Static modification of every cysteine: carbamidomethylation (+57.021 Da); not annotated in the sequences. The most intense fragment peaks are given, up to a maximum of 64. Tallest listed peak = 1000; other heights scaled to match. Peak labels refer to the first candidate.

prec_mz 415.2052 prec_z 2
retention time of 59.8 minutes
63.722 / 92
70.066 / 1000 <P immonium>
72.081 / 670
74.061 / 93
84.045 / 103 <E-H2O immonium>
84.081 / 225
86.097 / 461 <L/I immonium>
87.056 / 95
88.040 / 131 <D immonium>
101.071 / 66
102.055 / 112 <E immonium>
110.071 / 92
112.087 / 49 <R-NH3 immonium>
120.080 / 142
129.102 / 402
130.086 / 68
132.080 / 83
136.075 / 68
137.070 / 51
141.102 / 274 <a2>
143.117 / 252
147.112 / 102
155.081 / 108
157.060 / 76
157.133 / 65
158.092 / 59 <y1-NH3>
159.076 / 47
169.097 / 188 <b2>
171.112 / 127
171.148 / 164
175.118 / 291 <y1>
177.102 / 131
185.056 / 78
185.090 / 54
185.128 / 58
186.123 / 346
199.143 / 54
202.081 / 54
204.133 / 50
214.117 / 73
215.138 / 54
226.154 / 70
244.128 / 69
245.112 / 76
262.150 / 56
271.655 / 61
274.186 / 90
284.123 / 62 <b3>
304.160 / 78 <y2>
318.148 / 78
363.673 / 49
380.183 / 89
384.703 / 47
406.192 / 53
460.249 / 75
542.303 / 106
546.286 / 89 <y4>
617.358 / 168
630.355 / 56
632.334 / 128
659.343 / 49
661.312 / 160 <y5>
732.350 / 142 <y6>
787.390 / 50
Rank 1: PADLEER
How sure: high
Not ruled out: none found
Mods: none; Error: -2.3 ppm; Bond coverage: 5 of 6; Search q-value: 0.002; Measured neutral mass: 828.396 Da; Stretches of unproven order: L4-E5

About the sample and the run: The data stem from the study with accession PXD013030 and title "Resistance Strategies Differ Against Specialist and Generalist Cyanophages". Conditions of this sample: organism: Synechococcus; treatment: cyanophage infection. The protease here was trypsin. Spectra from Q Exactive, fragmentation method HCD.